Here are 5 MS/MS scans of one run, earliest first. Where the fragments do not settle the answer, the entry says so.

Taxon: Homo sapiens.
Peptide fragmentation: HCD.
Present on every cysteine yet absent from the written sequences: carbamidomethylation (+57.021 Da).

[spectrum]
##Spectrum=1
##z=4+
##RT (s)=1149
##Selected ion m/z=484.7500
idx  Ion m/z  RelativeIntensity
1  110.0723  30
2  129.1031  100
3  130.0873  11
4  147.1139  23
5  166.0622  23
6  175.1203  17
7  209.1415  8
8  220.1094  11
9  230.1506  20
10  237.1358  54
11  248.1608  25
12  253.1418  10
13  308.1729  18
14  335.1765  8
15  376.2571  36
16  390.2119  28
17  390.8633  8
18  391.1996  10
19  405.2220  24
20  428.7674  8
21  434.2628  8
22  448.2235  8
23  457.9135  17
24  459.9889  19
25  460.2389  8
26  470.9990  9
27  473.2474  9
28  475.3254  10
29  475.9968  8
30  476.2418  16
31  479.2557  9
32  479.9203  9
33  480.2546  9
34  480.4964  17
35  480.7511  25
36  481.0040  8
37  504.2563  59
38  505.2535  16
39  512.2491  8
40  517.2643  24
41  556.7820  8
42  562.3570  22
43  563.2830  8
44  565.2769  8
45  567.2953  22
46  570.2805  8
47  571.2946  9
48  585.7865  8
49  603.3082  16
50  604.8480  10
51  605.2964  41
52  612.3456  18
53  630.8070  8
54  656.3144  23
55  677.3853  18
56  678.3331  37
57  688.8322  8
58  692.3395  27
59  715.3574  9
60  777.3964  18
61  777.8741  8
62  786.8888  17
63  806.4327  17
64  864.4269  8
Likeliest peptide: no reliable match

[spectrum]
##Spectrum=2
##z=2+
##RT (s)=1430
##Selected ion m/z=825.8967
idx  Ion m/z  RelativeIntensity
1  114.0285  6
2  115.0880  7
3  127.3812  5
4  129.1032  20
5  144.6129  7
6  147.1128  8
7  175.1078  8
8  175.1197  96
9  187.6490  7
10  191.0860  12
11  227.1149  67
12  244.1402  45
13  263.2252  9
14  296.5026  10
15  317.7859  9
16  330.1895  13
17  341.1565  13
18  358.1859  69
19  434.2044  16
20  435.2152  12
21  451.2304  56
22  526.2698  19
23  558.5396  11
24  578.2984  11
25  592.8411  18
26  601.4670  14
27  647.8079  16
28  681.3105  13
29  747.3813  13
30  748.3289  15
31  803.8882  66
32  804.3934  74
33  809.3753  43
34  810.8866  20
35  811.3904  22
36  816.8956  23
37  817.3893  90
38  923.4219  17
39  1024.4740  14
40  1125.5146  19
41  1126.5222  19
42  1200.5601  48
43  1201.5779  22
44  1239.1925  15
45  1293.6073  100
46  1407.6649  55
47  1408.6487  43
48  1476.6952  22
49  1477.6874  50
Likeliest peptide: SRNPATTNQTEFER
Estimated confidence: 99%
Alternative assignments: nothing close
PTMs: none; Explained intensity: 62%; Source protein: Cyclin-dependent kinase 9 (CDK9, P50750)
Peak assignments:
175.1197 y1+
227.1149 b2-NH3+
244.1402 b2+
330.1895 a3+
341.1565 b3-NH3+
358.1859 b3+
434.2044 y3-NH3+
451.2304 y3+
526.2698 b5+
681.3105 y5+
809.3753 y6+
816.8956 precursor-H2O++
817.3893 precursor-NH3++
923.4219 y7+
1024.4740 y8+
1125.5146 y9+
1126.5222 y9+ isotope
1200.5601 b11+
1293.6073 y11+
1407.6649 y12+
1476.6952 b13+

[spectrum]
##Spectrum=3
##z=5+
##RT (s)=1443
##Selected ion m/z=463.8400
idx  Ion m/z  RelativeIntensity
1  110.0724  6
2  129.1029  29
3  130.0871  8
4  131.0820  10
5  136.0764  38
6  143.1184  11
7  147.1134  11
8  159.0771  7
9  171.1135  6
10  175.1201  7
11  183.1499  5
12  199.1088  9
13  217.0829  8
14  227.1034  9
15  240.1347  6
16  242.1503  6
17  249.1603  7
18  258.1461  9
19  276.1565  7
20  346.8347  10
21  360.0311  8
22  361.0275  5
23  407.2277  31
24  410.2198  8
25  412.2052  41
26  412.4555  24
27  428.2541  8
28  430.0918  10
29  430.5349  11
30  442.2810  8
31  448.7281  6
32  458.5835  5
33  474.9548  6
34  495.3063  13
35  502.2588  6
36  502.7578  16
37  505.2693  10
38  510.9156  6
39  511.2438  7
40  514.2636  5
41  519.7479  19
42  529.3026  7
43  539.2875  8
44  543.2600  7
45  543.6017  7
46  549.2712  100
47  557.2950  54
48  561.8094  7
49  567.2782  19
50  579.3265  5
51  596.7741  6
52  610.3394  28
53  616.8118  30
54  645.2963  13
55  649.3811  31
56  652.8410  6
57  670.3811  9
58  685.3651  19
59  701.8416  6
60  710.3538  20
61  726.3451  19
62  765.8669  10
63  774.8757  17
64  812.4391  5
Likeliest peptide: KEGLELPEDEEEKKKQEEK
Estimated confidence: 99%
Alternative assignments: nothing close
PTMs: none; Explained intensity: 35%
Peak assignments:
129.1029 y1-H2O+
130.0871 y1-NH3+
147.1134 y1+
240.1347 b2-H2O+
258.1461 b2+
276.1565 y2+
428.2541 b4+
529.3026 a5+
539.2875 b5-H2O+
549.2712 y13+++
557.2950 b5+
652.8410 y10++
670.3811 b6+
701.8416 y11-NH3++
710.3538 y11++
765.8669 y12-H2O++
774.8757 y12++

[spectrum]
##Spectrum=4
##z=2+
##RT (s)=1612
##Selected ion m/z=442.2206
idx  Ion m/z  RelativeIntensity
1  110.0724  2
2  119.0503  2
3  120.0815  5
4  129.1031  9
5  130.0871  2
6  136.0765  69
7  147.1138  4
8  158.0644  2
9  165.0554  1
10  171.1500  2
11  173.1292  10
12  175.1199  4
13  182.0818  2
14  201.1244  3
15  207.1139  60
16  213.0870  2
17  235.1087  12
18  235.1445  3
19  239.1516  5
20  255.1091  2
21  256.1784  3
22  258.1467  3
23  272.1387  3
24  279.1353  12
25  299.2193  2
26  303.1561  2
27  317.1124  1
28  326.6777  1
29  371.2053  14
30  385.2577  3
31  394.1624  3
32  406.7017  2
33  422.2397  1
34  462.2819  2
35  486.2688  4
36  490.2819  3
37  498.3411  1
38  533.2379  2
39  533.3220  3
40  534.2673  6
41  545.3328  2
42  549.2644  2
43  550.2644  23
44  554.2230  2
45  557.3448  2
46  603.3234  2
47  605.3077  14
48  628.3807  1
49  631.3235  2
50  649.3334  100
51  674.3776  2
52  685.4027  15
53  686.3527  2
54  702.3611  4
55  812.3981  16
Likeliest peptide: AYVRDPY
Estimated confidence: 99%
Alternative assignments: nothing close
PTMs: none; Explained intensity: 77%; Source protein: Cyclin-dependent kinase 9 (CDK9, P50750)
Peak assignments:
136.0765 immonium Y
182.0818 y1+
207.1139 a2+
213.0870 internal DP
235.1087 b2+
256.1784 internal VR
272.1387 internal RD
279.1353 y2+
303.1561 b5++
371.2053 internal VRD
394.1624 y3+
406.7017 y6++
462.2819 a4+
490.2819 b4+
533.2379 y4-NH3+
534.2673 internal YVRD
550.2644 y4+
605.3077 b5+
631.3235 y5-H2O+
649.3334 y5+
702.3611 b6+
812.3981 y6+

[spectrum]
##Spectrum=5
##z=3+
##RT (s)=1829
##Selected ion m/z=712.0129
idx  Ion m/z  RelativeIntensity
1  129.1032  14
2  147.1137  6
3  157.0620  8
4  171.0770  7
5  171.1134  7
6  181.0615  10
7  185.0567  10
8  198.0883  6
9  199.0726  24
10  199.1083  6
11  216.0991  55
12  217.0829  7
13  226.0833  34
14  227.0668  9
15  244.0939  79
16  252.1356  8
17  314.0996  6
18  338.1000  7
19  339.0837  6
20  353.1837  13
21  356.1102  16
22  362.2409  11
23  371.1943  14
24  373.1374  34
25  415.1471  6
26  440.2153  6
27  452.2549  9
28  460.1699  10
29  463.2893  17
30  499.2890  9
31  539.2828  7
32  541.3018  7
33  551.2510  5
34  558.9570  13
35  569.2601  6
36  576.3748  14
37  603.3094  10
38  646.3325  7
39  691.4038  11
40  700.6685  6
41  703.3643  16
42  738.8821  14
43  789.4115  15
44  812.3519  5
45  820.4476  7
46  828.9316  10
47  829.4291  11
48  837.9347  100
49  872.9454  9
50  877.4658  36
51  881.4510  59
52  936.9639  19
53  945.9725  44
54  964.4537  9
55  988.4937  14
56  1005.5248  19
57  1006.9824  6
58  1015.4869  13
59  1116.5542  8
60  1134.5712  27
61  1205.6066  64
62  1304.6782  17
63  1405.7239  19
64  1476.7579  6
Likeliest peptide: NEESPTATVAEQGEDITSKK
Estimated confidence: 99%
Alternative assignments: nothing close
PTMs: none; Explained intensity: 83%; Source protein: Peptidyl-prolyl cis-trans isomerase FKBP5 (FKBP5, Q13451)
Peak assignments:
129.1032 y1-H2O+
147.1137 y1+
171.1134 internal VA
199.0726 internal ES-H2O
199.1083 internal PT
216.0991 a2+
217.0829 internal ES
226.0833 b2-H2O+
227.0668 b2-NH3+
244.0939 b2+
356.1102 b3-NH3+
362.2409 y3+
371.1943 internal PTAT
373.1374 b3+
460.1699 b4+
463.2893 y4+
541.3018 internal PTATVA
576.3748 y5+
603.3094 y11++
691.4038 y6+
703.3643 y13++
738.8821 y14++
789.4115 y15++
812.3519 b8-H2O+
820.4476 y7+
828.9316 y16-H2O++
829.4291 y16-NH3++
837.9347 y16++
872.9454 y17-NH3++
877.4658 y8+
881.4510 y17++
936.9639 y18-H2O++
945.9725 y18++
988.4937 y9-NH3+
1005.5248 y9+
1116.5542 y10-H2O+
1134.5712 y10+
1205.6066 y11+
1304.6782 y12+
1405.7239 y13+
1476.7579 y14+